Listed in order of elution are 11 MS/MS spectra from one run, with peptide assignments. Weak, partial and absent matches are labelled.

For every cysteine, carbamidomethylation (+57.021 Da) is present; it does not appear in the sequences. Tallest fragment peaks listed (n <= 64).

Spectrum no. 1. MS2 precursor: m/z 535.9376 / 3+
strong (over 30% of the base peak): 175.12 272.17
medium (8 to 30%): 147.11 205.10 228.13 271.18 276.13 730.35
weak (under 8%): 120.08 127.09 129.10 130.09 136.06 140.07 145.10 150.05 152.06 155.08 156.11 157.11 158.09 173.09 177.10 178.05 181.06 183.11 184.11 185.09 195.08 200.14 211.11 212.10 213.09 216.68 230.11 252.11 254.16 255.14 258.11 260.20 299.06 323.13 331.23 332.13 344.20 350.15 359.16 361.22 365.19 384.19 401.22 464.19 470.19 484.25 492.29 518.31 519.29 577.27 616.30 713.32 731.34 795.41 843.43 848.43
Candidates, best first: {"ATQTQEVLNHPDPR": 0.90}
Theoretical neutral mass: 1604.7907 Da; Intensity explained: 55%
Fragment ions: 272.17: y2; 175.12: y1; 228.13: LN internal; 145.10: a2; 230.11: TQ internal; 158.09: y1-NH3; 155.08: b2-H2O; 200.14: LN-CO internal; 173.09: b2; 255.14: y2-NH3; 350.15: HPD internal; 384.19: b4-H2O; 213.09: PD internal; 359.16: TQE internal; 185.09: PD-CO internal; 484.25: y4; 848.43: y7; 212.10: TQ-H2O internal; 254.16: y2-H2O; 464.19: NHPD internal; 365.19: LNH internal; 252.11: NH internal; 258.11: QE internal; 157.11: y1-H2O

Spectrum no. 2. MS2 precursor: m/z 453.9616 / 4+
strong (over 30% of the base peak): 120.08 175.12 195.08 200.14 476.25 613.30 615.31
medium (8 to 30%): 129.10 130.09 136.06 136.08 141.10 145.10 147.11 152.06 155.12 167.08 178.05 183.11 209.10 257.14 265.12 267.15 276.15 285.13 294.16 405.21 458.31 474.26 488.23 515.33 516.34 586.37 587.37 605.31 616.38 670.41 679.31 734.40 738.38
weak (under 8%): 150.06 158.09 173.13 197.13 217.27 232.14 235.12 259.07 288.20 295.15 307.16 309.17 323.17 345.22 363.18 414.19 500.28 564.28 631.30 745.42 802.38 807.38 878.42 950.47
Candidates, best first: {"EM[Oxidation]GVHFFAAGHHATER": 0.90}
Theoretical neutral mass: 1811.8162 Da; Intensity explained: 29%
Fragment ions: 120.08: imm F; 175.12: y1; 476.25: y4; 613.30: y5; 294.16: GVH internal; 405.21: y3; 259.07: b2-H2O; 878.42: y8; 158.09: y1-NH3; 307.16: y5²⁺
Probably mixed in: ATM[Oxidation]AGLGLR, 2+, precursor 453.25. Ions: 288.20: y2; 345.22: y3; 458.31: y4; 515.33: y5; 586.37: y6

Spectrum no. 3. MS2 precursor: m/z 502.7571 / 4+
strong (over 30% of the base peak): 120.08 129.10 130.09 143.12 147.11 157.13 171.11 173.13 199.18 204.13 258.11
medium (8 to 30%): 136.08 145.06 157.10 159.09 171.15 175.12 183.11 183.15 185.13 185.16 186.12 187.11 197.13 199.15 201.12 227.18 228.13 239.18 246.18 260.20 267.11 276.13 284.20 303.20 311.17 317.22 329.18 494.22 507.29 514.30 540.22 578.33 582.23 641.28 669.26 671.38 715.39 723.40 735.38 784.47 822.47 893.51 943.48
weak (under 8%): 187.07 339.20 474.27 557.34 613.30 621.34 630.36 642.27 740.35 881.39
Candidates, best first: {"VALLSGGGSGHEPMHAGFVGK": 0.90}
Theoretical neutral mass: 2006.9996 Da; Intensity explained: 46%
Fragment ions: 129.10: y1-H2O; 143.12: a2; 171.11: b2; 120.08: imm F; 147.11: y1; 204.13: y2; 130.09: y1-NH3; 943.48: y9; 578.33: y6; 507.29: y5; 303.20: y3; 284.20: b3; 186.12: y2-H2O; 276.13: AGF internal; 187.11: y2-NH3; 715.39: y7; 494.22: PMHAG internal; 613.30: y19³⁺

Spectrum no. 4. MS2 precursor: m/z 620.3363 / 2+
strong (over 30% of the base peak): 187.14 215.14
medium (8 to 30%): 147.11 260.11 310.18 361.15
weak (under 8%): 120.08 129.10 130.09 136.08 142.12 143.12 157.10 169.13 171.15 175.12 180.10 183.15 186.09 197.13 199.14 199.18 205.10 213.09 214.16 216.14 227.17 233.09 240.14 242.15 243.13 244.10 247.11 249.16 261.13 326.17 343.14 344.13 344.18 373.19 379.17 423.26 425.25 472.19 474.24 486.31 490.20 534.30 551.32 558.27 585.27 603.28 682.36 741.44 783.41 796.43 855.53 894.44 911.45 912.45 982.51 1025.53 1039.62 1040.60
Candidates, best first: {"TLIETMQIYK": 0.99}
Theoretical neutral mass: 1238.6581 Da; Intensity explained: 70%
Fragment ions: 187.14: a2; 215.14: b2; 361.15: TMQ internal; 260.11: MQ internal; 310.18: y2; 147.11: y1; 136.08: imm Y; 783.41: y6; 243.13: IE internal; 423.26: y3; 912.45: y7; 129.10: y1-H2O; 344.18: IET internal; 326.17: IET-H2O internal; 1025.53: y8; 130.09: y1-NH3; 242.15: QI internal; 490.20: ETMQ internal; 551.32: y4; 474.24: TMQI internal; 682.36: y5; 894.44: y7-H2O; 214.16: QI-CO internal; 199.18: LI-CO internal; 534.30: y4-NH3; 205.10: TM-CO internal; 197.13: b2-H2O; 373.19: MQI internal; 233.09: TM internal; 343.14: TMQ-H2O internal; 227.17: LI internal

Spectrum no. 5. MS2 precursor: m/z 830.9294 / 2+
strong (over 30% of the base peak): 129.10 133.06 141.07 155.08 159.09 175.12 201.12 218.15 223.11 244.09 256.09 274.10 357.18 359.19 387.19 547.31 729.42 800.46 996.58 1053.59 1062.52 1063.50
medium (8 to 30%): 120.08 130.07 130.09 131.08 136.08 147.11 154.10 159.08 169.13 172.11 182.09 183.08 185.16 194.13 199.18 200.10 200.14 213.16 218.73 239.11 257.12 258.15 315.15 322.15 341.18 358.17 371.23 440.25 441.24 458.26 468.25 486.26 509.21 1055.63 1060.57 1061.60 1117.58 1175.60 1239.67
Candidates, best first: {"GTDIVLGGSWQTEVAK": 0.99}
Theoretical neutral mass: 1659.8468 Da; Intensity explained: 42%
Fragment ions: 159.09: imm W; 256.09: b3-H2O; 387.19: b4; 274.10: b3; 201.12: y2-NH3; 359.19: a4; 141.07: b2-H2O; 1062.52: y10; 547.31: y5; 218.15: y2; 129.10: y1-H2O; 130.09: y1-NH3; 159.08: b2; 486.26: b5; 458.26: a5; 1175.60: y11; 131.08: a2; 200.14: y2-H2O; 147.11: y1; 468.25: b5-H2O

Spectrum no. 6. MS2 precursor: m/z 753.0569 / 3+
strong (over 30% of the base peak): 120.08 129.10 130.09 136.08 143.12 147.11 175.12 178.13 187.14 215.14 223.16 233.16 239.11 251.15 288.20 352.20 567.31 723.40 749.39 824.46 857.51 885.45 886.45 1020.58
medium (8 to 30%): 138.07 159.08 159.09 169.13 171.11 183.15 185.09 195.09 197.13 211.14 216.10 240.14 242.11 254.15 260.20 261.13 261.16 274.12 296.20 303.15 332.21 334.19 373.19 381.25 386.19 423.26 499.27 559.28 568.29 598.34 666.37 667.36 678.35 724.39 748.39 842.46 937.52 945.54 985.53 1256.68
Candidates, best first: {"ITHFVSSMGTTGTITGVGSYLK": 0.99}
Theoretical neutral mass: 2256.1460 Da; Intensity explained: 39%
Fragment ions: 136.08: imm Y; 352.20: b3; 824.46: y8; 147.11: y1; 120.08: imm F; 567.31: y5; 129.10: y1-H2O; 1020.58: y10-H2O; 723.40: y7; 130.09: y1-NH3; 187.14: a2; 215.14: b2; 499.27: b4; 260.20: y2; 667.36: b6-H2O; 197.13: b2-H2O; 598.34: b5; 423.26: y3; 334.19: b3-H2O

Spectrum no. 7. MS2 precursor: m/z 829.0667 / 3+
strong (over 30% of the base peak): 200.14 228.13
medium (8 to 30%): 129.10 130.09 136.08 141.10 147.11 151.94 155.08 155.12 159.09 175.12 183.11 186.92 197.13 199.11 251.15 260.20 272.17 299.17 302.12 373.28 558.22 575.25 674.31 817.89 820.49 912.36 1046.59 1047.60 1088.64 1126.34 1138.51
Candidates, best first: {"NIVDGNHQMEPGM[Oxidation]PESFNVLLK": 0.80, "NIVDGNHQM[Oxidation]EPGMPESFNVLLK": 0.10}
Fragment ions, assuming the first: 200.14: a2; 228.13: b2; 155.08: PG internal; 302.12: PGM[Oxidation] internal; 147.11: y1; 1046.59: y9; 260.20: y2; 129.10: y1-H2O; 820.49: y7; 130.09: y1-NH3; 1138.51: b10; 575.25: PESFN internal; 373.28: y3

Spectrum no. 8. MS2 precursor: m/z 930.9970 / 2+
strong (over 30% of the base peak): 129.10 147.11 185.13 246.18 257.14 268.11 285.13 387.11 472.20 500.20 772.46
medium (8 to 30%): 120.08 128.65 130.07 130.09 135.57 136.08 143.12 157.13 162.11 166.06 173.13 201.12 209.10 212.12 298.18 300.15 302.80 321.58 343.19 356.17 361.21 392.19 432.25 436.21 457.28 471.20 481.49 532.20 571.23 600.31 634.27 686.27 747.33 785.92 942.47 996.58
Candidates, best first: {"FHADYLTQIPSIQSIK": 0.90}
Theoretical neutral mass: 1859.9781 Da; Intensity explained: 41%
Fragment ions: 285.13: b2; 772.46: y7; 147.11: y1; 257.14: a2; 129.10: y1-H2O; 471.20: b4; 356.17: b3; 634.27: b5; 457.28: y4-H2O; 136.08: imm Y; 298.18: IPS internal; 120.08: imm F; 392.19: DYL internal; 996.58: y9-NH3; 130.09: y1-NH3

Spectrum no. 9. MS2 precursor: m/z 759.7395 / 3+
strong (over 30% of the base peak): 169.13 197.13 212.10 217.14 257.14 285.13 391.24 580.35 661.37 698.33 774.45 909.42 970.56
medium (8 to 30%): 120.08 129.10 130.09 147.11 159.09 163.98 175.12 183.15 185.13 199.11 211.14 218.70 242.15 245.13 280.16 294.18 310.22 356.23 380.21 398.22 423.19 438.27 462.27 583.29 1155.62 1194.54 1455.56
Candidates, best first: {"HFIQGDPNLDGLPVLGAAAPFK": 0.99}
Theoretical neutral mass: 2276.1954 Da; Intensity explained: 82%
Fragment ions: 391.24: y3; 698.33: b6; 169.13: PV-CO internal; 197.13: PV internal; 970.56: y10; 661.37: y7; 285.13: b2; 774.45: y8; 212.10: PN internal; 909.42: b8; 217.14: PF-CO internal; 257.14: a2; 245.13: PF internal; 120.08: imm F; 147.11: y1; 380.21: b3-H2O; 129.10: y1-H2O; 294.18: y2; 462.27: y4; 1194.54: b11; 438.27: PVLGA internal; 242.15: IQ internal; 398.22: b3; 183.15: LP-CO internal; 583.29: b5; 211.14: LP internal; 130.09: y1-NH3

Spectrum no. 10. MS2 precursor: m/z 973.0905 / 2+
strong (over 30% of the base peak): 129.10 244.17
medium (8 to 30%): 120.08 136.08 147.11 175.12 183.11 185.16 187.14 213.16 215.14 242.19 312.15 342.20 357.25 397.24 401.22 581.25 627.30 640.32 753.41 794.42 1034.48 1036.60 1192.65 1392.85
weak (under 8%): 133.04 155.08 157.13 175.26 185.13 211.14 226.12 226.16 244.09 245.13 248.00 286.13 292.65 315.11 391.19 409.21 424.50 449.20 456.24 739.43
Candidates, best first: {"[Gln->pyro-Glu]-QVTLKPTVINDLLVALPK": 0.90}
Theoretical neutral mass: 1944.1659 Da; Intensity explained: 44%
Fragment ions: 129.10: y1-H2O; 244.17: y2; 147.11: y1; 312.15: b3; 1192.65: b11; 342.20: DLL internal; 357.25: y3; 183.11: a2; 1392.85: y13; 226.16: y2-H2O; 456.24: INDL internal

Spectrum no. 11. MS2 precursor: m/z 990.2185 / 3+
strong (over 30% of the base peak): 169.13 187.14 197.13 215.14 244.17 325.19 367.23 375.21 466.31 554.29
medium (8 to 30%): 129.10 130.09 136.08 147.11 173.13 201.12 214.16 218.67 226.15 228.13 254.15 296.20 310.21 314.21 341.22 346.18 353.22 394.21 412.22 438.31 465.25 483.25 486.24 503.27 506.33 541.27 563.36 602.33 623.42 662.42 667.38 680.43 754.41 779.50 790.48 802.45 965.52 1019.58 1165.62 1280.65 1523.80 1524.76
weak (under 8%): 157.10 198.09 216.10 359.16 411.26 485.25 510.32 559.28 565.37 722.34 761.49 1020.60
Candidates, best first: {"TLVPVLGVPVQSAALSGVDSLYSIVQMPK": 0.99}
Theoretical neutral mass: 2967.6355 Da; Intensity explained: 81%
Fragment ions: 187.14: a2; 215.14: b2; 244.17: y2; 466.31: PVLGV internal; 197.13: b2-H2O; 325.19: PVQ internal; 367.23: PVLG internal; 375.21: y3; 554.29: PVQSAA internal; 965.52: y8; 602.33: y5; 310.21: LVP internal; 503.27: y4; 314.21: b3; 802.45: y7; 662.42: b7-H2O; 779.50: b8; 226.15: y2-H2O; 412.22: PVQS internal; 147.11: y1; 353.22: GVPV internal; 1280.65: y11; 129.10: y1-H2O; 486.24: y4-NH3; 228.13: VQ internal; 483.25: y8²⁺; 680.43: b7; 201.12: LS internal; 1523.80: y14; 254.15: GVP internal; 136.08: imm Y; 173.13: LS-CO internal; 1165.62: y10; 296.20: b3-H2O; 130.09: y1-NH3; 341.22: IVQ internal; 563.36: PVLGVP internal; 623.42: b6; 216.10: QS internal; 411.26: b4; 485.25: y4-H2O; 359.16: SGVD internal; 198.09: QS-H2O internal; 761.49: b8-H2O; 510.32: b5; 157.10: GV internal

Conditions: Species listed for the study: Candida albicans and Proteus mirabilis HI4320. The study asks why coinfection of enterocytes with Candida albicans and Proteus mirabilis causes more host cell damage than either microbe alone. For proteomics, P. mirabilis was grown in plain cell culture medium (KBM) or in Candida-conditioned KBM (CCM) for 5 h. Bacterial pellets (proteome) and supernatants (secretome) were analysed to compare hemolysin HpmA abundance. Pellets were bead-beaten in SDS lysis buffer; supernatants were concentrated on C4 SPE. Proteins were reduced, alkylated, acetone-precipitated and digested with trypsin/LysC. Nano-LC on a 50 cm C18 column, positive ESI, Q Exactive HF data-dependent Top15 HCD, label-free. Conditions of this sample: strain: HI4320; medium: KBM cell culture medium; treatment: none (unconditioned medium); time: 5 h. The protease used was trypsin. The instrument was Q Exactive HF.